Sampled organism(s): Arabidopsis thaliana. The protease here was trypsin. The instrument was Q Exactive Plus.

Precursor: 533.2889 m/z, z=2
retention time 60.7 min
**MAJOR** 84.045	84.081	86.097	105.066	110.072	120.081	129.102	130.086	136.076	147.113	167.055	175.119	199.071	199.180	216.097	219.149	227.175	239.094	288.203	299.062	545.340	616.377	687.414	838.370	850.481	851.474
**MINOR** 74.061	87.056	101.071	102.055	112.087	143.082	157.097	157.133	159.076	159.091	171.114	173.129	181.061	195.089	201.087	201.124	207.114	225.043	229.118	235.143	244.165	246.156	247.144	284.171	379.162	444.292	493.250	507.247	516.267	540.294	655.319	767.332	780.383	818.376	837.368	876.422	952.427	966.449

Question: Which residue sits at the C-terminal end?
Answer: Arginine (R).

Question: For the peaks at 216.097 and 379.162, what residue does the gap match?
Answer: That is a gap of 163.065, so it matches tyrosine (Y) (residue mass 163.063).

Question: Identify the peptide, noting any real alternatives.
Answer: {"SQYAATGVLR": "99%"}

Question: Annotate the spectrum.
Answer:
| m/z | ion |
|---|---|
| 86.10 | Imm-L/I |
| 216.10 | b2 |
| 850.48 | y8 |
| 129.10 | int(GV-CO) |
| 175.12 | y1 |
| 136.08 | Imm-Y |
| 687.41 | y7 |
| 616.38 | y6 |
| 545.34 | y5 |
| 288.20 | y2 |
| 199.07 | b2-NH3 |
| 84.05 | Imm-Q-NH3 |
| 74.06 | Imm-T |
| 379.16 | b3 |
| 157.10 | int(GV) |
| 101.07 | Imm-Q |
| 444.29 | y4 |
| 112.09 | Imm-R-NH3 |
| 143.08 | int(AA) |
| 159.08 | int(TG) |

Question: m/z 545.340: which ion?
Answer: The peak at m/z 545.340 is y5: the last 5 residues (TGVLR), charge 1+.